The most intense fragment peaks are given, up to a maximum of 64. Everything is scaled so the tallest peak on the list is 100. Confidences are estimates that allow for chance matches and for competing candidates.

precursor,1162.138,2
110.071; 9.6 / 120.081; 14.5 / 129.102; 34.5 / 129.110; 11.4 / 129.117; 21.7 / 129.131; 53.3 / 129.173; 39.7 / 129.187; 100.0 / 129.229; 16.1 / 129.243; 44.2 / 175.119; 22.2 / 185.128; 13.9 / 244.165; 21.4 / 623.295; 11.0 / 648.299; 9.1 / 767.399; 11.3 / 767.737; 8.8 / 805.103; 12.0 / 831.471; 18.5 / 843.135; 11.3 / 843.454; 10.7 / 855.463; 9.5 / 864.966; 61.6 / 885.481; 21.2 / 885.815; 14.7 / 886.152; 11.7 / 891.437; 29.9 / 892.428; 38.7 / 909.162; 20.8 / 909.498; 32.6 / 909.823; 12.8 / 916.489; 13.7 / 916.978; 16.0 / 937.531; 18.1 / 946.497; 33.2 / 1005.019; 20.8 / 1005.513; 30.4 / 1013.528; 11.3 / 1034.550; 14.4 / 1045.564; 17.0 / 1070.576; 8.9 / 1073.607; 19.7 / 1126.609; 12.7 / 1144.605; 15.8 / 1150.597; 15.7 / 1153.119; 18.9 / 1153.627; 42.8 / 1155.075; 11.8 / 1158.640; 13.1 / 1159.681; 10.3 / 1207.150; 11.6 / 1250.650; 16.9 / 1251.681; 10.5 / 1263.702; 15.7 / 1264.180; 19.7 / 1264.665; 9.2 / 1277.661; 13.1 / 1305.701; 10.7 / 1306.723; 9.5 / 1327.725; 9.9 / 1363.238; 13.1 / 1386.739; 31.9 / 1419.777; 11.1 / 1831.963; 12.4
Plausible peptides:
1) IAIPAEWRPSEGC[Propionamide]ALLLLSGR - 0.35
2) something else - 0.65
Annotation: 175.119 -> y1, 1073.607 -> y10, 1386.739 -> y13, 864.966 -> y15 2+, 1013.528 -> y18 2+, 185.128 -> b2, 937.531 -> b8, 1250.650 -> b11, 1005.019 -> y18-NH3 2+, 1153.119 -> p-H2O 2+, 1153.627 -> p-NH3 2+, 1005.513 -> y18-NH3 2+ iso1

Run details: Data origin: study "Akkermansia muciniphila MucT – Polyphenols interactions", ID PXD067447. Sample source (organism): Akkermansia muciniphila ATCC BAA-835. The sample: strain: MucT (ATCC BAA-835); material: cells; medium: basal medium; treatment: vehicle control; time: 21 h. Protein digestion was performed with trypsin. Run on Orbitrap Exploris 480, fragmented with HCD.